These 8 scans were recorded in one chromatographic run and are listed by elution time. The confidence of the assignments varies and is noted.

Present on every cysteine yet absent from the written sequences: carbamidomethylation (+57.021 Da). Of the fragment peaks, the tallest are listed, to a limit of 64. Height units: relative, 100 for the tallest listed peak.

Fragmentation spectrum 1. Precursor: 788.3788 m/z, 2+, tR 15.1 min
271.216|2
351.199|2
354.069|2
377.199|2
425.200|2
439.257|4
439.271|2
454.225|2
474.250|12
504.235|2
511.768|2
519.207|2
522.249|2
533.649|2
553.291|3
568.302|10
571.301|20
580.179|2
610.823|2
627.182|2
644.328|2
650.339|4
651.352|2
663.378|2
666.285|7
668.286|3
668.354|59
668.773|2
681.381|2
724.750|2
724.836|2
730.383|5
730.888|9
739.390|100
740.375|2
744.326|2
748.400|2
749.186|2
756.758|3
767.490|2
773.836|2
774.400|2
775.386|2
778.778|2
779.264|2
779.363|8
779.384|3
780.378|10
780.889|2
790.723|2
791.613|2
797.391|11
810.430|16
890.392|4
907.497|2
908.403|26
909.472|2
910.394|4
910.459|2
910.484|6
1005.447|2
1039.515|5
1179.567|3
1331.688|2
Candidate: KVAS[Phospho]AEIEPPPTEK, probability 0.95
Assigned peaks:
| m/z | ion |
|---|---|
| 377.199 | y3 |
| 425.200 | internal PPTE |
| 439.257 | b5-H3PO4 |
| 474.250 | y4 |
| 522.249 | internal PPPTE |
| 553.291 | y5-H2O |
| 568.302 | b6-H3PO4 |
| 571.301 | y5 |
| 650.339 | y6-H2O |
| 666.285 | b6 |
| 668.354 | y6 |
| 681.381 | b7-H3PO4 |
| 739.390 | precursor-H3PO4²⁺ |
| 779.363 | b7 |
| 779.384 | precursor-H2O²⁺ |
| 780.378 | y7-NH3 |
| 797.391 | y7 |
| 810.430 | b8-H3PO4 |
| 890.392 | b8-H2O |
| 908.403 | b8 |
| 910.484 | y8 |
| 1005.447 | b9 |
| 1039.515 | y9 |
| 1179.567 | y11-H3PO4 |
| 1331.688 | b13-H3PO4 |

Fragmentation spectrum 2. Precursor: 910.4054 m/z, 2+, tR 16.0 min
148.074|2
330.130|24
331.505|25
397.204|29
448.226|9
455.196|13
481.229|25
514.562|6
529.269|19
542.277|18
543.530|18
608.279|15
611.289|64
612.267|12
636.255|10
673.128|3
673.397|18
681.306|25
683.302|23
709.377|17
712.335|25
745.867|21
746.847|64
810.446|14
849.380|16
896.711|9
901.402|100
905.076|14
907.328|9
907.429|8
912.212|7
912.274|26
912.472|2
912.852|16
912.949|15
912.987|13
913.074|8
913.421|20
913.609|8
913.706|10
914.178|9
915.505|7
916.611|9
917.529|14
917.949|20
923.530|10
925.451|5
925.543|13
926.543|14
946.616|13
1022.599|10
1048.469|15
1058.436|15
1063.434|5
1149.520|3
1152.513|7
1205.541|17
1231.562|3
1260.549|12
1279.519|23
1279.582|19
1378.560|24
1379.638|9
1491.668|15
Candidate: not identified

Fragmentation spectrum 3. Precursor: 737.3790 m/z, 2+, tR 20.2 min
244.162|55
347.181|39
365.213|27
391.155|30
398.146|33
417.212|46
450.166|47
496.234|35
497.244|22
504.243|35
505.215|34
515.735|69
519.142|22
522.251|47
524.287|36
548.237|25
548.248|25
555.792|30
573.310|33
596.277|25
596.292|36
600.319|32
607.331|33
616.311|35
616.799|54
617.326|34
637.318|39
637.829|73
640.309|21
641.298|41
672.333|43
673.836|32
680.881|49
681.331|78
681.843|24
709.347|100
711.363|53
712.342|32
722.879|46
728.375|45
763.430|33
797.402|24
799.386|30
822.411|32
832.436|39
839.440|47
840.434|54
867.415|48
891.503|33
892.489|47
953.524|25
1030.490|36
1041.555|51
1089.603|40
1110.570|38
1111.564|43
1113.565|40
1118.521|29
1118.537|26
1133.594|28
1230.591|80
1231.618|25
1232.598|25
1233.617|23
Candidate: LSYASLKAGSHDPK, probability 0.99
Assigned peaks:
| m/z | ion |
|---|---|
| 244.162 | y2 |
| 417.212 | b4-H2O |
| 504.243 | b5-H2O |
| 522.251 | b5 |
| 555.792 | y11²⁺ |
| 617.326 | b6-H2O |
| 637.318 | y12²⁺ |
| 640.309 | y6 |
| 672.333 | y13-NH3²⁺ |
| 728.375 | precursor-H2O²⁺ |
| 763.430 | b7 |
| 822.411 | y8-NH3 |
| 839.440 | y8 |
| 891.503 | b9 |
| 1110.570 | y11 |
| 1111.564 | y11 M+1 |
| 1230.591 | b12 |

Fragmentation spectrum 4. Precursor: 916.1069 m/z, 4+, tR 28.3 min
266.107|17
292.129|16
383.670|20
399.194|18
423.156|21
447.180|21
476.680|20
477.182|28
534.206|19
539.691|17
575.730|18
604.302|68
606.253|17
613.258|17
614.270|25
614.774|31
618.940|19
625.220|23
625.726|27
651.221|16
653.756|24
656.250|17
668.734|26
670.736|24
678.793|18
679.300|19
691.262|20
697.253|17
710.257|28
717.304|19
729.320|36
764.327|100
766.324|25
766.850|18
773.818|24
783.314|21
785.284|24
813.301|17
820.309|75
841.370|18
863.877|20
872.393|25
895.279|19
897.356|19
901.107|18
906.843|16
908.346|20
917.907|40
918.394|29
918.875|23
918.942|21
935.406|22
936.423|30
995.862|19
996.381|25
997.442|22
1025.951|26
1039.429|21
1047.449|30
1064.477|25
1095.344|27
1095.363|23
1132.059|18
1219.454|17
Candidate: GKDTCEEDCPGSTMGYMAQSTQYEK[Carbamyl]CGGGQSAK, probability 0.40; else other, probability 0.60
Assigned peaks:
| m/z | ion |
|---|---|
| 604.302 | y7 |
| 614.270 | y11²⁺ |
| 614.774 | y11²⁺ M+1 |
| 625.220 | b11²⁺ |
| 625.726 | b11²⁺ M+1 |
| 668.734 | b12²⁺ |
| 691.262 | b6 |
| 710.257 | b13-H2O²⁺ |
| 764.327 | y8 |
| 813.301 | b15²⁺ |
| 820.309 | b7 |
| 918.394 | y9-NH3 |
| 995.862 | b18²⁺ |
| 1047.449 | y19²⁺ |
| 1064.477 | y10 |
| 1095.363 | b9 |

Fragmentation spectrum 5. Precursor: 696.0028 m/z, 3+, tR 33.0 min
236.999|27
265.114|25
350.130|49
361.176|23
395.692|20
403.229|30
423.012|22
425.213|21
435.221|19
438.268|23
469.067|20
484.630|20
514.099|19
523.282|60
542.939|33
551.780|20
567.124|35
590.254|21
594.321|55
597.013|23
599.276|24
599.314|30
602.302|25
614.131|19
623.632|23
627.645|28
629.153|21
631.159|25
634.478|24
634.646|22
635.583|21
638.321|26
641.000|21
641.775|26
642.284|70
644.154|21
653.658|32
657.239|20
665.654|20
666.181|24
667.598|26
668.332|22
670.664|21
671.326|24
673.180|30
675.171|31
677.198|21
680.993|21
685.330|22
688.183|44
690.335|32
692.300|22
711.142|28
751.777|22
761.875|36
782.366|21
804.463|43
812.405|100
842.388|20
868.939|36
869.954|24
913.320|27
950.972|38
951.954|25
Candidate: GEYLTGMHHQQPIAVGGYK, probability 0.90
Assigned peaks:
| m/z | ion |
|---|---|
| 350.130 | b3 |
| 435.221 | internal YLTG |
| 438.268 | internal PIAVG |
| 523.282 | y5 |
| 594.321 | y6 |
| 599.314 | y11²⁺ |
| 641.775 | b11²⁺ |
| 690.335 | precursor-NH3³⁺ |
| 761.875 | y14²⁺ |
| 782.366 | b14²⁺ |
| 804.463 | y8 |
| 812.405 | y15²⁺ |
| 868.939 | y16²⁺ |

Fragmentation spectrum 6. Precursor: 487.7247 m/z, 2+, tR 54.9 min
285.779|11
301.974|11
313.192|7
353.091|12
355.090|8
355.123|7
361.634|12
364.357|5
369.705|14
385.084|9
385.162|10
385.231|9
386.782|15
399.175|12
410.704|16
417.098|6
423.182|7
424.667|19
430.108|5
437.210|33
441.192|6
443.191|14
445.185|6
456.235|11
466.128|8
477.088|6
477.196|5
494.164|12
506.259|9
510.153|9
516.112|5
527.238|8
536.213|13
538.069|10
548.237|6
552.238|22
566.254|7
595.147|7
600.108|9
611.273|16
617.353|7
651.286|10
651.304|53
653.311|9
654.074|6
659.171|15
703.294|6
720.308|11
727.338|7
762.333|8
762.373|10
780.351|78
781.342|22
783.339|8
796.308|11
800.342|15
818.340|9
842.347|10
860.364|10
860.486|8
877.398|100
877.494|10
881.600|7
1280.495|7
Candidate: PPEVDFDR, probability 0.99
Assigned peaks:
| m/z | ion |
|---|---|
| 437.210 | y3 |
| 441.192 | internal PEVD |
| 477.196 | internal VDFD |
| 552.238 | y4 |
| 651.304 | y5 |
| 703.294 | internal PEVDFD |
| 762.333 | y6-H2O |
| 780.351 | y6 |
| 800.342 | b7 |
| 860.364 | y7-NH3 |
| 877.398 | y7 |

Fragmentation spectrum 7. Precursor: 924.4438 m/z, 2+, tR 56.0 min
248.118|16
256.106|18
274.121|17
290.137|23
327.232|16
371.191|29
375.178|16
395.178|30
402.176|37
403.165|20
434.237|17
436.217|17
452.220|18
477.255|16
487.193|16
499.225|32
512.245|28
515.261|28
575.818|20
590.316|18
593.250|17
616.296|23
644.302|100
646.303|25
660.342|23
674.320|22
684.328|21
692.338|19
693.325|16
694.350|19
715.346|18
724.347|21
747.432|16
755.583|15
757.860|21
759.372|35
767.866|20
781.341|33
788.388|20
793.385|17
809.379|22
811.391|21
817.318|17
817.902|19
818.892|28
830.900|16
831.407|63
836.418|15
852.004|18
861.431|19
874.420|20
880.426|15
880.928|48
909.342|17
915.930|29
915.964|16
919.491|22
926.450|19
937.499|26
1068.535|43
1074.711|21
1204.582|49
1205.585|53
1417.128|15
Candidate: CLQLEPDLTNVMATSR, probability 0.45; else other, probability 0.55
Assigned peaks:
| m/z | ion |
|---|---|
| 256.106 | b2-H2O |
| 274.121 | b2 |
| 371.191 | internal QLE |
| 402.176 | b3 |
| 434.237 | y4 |
| 515.261 | b4 |
| 644.302 | b5 |
| 715.346 | y13-NH3²⁺ |
| 724.347 | b6-NH3 |
| 861.431 | y8-H2O |
| 915.930 | precursor-NH3²⁺ |
| 1204.582 | y11 |
| 1205.585 | y11 M+1 |

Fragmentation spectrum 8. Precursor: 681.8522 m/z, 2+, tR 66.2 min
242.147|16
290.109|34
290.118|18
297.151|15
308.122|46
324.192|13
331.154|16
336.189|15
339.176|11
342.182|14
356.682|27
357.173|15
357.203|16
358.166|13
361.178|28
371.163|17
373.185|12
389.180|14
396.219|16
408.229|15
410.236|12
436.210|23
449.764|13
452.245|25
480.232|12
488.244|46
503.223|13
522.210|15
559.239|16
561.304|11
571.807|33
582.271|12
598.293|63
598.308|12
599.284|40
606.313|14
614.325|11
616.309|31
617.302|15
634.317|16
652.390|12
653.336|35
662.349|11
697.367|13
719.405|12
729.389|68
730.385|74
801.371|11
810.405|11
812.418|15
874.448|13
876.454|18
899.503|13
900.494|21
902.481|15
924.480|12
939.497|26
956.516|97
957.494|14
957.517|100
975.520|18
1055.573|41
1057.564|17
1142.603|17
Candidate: GYSVGGLLQE[Dehydrated]VMK, probability 0.85; else other, probability 0.15
Assigned peaks:
| m/z | ion |
|---|---|
| 290.118 | b3-H2O |
| 308.122 | b3 |
| 356.682 | y6-NH3²⁺ |
| 389.180 | b4-H2O |
| 452.245 | internal LQE[Dehydrated]V |
| 488.244 | y4 |
| 503.223 | b6-H2O |
| 571.807 | y11²⁺ |
| 598.308 | y5-H2O |
| 599.284 | y5-NH3 |
| 616.309 | y5 |
| 634.317 | b7 |
| 653.336 | y12²⁺ |
| 729.389 | y6 |
| 899.503 | y8 |
| 939.497 | y9-NH3 |
| 956.516 | y9 |
| 957.517 | y9 M+1 |
| 1055.573 | y10 |
| 1142.603 | y11 |

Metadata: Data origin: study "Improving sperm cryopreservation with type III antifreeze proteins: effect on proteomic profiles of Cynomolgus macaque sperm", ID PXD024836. Experimental condition: organism: Macaca fascicularis; material: sperm. Enzyme used for proteolysis: trypsin. Instrument = timsTOF Pro.